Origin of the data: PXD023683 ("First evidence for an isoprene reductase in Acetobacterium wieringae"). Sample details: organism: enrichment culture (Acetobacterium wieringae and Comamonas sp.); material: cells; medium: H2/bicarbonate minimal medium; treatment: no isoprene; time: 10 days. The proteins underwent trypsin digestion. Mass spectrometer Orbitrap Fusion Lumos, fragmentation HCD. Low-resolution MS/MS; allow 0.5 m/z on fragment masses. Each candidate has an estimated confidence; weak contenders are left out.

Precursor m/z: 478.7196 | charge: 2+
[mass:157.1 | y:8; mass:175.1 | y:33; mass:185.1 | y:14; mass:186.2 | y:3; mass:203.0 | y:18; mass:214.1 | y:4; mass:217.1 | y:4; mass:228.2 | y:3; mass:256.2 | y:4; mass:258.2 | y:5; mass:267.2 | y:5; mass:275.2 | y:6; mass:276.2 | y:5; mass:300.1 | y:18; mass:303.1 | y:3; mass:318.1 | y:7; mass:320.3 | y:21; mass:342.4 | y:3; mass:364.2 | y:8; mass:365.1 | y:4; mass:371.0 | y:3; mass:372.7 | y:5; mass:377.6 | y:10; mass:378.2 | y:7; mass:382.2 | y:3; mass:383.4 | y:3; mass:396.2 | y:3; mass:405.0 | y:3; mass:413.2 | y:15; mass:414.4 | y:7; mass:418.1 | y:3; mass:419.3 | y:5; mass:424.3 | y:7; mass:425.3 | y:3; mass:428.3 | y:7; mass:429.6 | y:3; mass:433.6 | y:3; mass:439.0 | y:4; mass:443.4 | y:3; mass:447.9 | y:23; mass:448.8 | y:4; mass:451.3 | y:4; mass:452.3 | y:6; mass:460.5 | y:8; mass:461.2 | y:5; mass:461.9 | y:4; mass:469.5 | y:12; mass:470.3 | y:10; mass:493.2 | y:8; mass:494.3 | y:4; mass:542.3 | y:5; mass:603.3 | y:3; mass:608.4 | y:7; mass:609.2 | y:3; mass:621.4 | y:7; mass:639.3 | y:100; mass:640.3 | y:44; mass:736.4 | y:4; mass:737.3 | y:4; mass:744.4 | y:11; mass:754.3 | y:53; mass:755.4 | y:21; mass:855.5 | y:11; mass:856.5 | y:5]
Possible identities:
1. TTDPEHEK (99%)
Modifications: none
Calculated monoisotopic mass: 955.4247 Da
Precursor error: -0.0 ppm
Cleavages seen: 6 of 7
Order not fixed by the main ion series: E7-K8
Explained peaks: {"y_2": 276.2, "y_3": 413.2, "y_4": 542.3, "y_5": 639.3, "y_5 2+": 320.3, "y_6": 754.3, "y_6 2+": 377.6, "y_7": 855.5, "b_2": 203.0, "b_3": 318.1, "y_2-H2O": 258.2, "y_3-NH3": 396.2, "y_5-H2O": 621.4, "y_6-H2O": 736.4, "y_6-NH3": 737.3, "b_2-H2O": 185.1, "b_3-H2O": 300.1, "a_2": 175.1, "precursor-H2O 2+": 469.5, "y_5 M+1": 640.3, "y_6 M+1": 755.4, "y_7 M+1": 856.5}